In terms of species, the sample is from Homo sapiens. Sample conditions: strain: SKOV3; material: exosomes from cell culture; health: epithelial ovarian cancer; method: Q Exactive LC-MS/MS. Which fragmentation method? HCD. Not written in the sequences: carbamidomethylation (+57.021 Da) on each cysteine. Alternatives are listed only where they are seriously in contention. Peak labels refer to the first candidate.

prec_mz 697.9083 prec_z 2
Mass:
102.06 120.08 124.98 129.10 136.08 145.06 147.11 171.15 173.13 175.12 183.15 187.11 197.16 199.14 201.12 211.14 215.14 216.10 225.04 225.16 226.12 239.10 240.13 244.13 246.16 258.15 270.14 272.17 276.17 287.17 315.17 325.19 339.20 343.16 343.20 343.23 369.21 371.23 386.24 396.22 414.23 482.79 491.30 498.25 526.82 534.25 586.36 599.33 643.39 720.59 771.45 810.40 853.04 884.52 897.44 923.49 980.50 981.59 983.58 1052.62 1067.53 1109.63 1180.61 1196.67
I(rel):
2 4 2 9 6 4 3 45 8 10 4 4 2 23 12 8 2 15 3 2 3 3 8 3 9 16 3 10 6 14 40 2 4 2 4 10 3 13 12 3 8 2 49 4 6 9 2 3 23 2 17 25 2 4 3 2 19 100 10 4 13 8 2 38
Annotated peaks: 175.12 is y1, 246.16 is y2, 586.36 is y5, 643.39 is y6, 771.45 is y7, 884.52 is y8, 981.59 is y9, 491.30 is y9^2, 1052.62 is y10, 526.82 is y10^2, 1109.63 is y11, 1196.67 is y12, 199.14 is b2, 343.20 is b4, 414.23 is b5, 482.79 is y9-17^2, 325.19 is b4-18, 396.22 is b5-18, 171.15 is a2, 386.24 is a5, 145.06 is int(SG), 183.15 is int(PL-28), 187.11 is int(VS), 211.14 is int(PL), 216.10 is int(SGA), 226.12 is int(GAP), 244.13 is int(VSG), 315.17 is int(VSGA), 339.20 is int(PLQ)
Candidate sequences:
  VVSGAPLQGQLVAR, 0.99
Calculated monoisotopic mass: 1393.8041 Da; Explained intensity: 66%; Source protein: Syntenin-1 (SDCBP, O00560)